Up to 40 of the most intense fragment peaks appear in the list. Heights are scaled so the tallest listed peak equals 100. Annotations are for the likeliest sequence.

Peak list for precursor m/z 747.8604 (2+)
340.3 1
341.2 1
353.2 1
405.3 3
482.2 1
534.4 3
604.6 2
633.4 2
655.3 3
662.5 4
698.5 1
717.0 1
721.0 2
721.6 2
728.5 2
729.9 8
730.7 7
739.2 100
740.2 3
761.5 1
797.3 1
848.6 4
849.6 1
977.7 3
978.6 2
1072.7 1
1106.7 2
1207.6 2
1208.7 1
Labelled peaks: 405.3 y3, 534.4 y4, 604.6 y10^2, 655.3 y11^2, 662.5 y5, 739.2 prec-H2O^2, 848.6 y7, 849.6 y7 iso1, 977.7 y8, 978.6 y8 iso1, 1207.6 y10, 1208.7 y10 iso1
Rank 1: (cam)-ETTEESVKETER
Conf.: likely
Alternatives: E(cam)TTEESVKETER (unlikely)
Localization is not certain.

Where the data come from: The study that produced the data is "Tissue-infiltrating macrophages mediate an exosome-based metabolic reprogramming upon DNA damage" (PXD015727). Sample source (organism): Mus musculus. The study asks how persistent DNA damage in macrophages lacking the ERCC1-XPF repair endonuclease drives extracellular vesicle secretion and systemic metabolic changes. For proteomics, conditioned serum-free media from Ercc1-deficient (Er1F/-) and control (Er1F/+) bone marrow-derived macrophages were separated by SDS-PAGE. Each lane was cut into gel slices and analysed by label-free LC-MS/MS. Sample details: run type: fraction series; material: bone marrow-derived macrophage conditioned medium; medium: serum-free medium; time: 24 hours culture; extract: SDS-PAGE gel slices, in-gel trypsin digest. The digest was prepared with trypsin. Note that the instrument was LTQ Orbitrap. Fragment masses are of low resolution, good to about 0.5 m/z.